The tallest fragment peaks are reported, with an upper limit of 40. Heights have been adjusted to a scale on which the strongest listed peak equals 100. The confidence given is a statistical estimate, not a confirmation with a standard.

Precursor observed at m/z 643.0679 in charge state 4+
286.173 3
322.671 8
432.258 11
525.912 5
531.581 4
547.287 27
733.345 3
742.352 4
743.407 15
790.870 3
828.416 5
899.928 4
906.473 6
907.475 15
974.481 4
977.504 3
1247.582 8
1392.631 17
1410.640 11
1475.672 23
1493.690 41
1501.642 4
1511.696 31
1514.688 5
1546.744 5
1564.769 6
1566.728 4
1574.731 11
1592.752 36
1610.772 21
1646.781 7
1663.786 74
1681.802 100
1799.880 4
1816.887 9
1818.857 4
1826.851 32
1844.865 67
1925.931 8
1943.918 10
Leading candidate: KTHIQDNHDGTYT[-18.0106]VAYVPDVTGR [0.35]
Peak annotations:
- y4, 432.258
- y5 +D, 547.287
- y6++ +P, 322.671
- y7 +V, 743.407
- y8 +Y, 906.473
- y9 +A, 977.504
- b8, 974.481
- b11 +DGT, 1247.582
- b12 +Y, 1410.640
- b13 +T[-18.0106], 1493.690
- b14 +V, 1592.752
- b14+++, 531.581
- b15 +A, 1663.786
- b16 +Y, 1826.851
- b17 +V, 1925.931
- y18-H2O, 1943.918
- b12-H2O, 1392.631
- b13-H2O, 1475.672
- b14-H2O, 1574.731
- b15-NH3, 1646.781

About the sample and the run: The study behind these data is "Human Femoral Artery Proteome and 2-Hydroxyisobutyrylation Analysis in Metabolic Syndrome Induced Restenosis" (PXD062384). Taxon: Homo sapiens. Enzymatic digestion was performed using trypsin. Instrument | timsTOF Pro. Processing: isotope clusters collapsed and converted to charge 1; other peaks left as measured.